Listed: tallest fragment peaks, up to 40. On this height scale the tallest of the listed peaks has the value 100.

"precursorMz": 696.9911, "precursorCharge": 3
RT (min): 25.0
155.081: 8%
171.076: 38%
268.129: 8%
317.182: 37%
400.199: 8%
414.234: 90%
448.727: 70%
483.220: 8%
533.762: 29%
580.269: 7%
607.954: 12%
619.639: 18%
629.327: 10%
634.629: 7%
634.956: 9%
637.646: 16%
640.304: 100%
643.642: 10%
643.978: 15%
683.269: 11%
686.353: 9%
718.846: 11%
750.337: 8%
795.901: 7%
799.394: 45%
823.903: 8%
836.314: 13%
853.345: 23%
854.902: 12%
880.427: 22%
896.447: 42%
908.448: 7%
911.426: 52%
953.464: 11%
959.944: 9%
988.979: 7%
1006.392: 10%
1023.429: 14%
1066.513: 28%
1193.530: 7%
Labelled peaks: 317.182 y3, 629.327 y7, 686.353 y8, 799.394 y9, 400.199 y9 2+, 896.447 y10, 448.727 y10 2+, 953.464 y11, 1066.513 y12, 533.762 y12 2+, 959.944 y21 2+, 1023.429 b11, 1193.530 b13, 268.129 P[Oxidation]GP internal, 483.220 P[Oxidation]GPSGA internal
Best hit: GLP[Oxidation]GP[Oxidation]P[Oxidation]GNNGNP[Oxidation]GPP[Oxidation]GPSGAP[Oxidation]GK
P(correct): 35%
Precursor neutral mass: 2087.951 Da

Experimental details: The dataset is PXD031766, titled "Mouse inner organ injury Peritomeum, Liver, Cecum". Source organism: Mus musculus. Proteins were subjected to digestion with trypsin. Acquisition details: instrument Q Exactive HF, fragmentation HCD.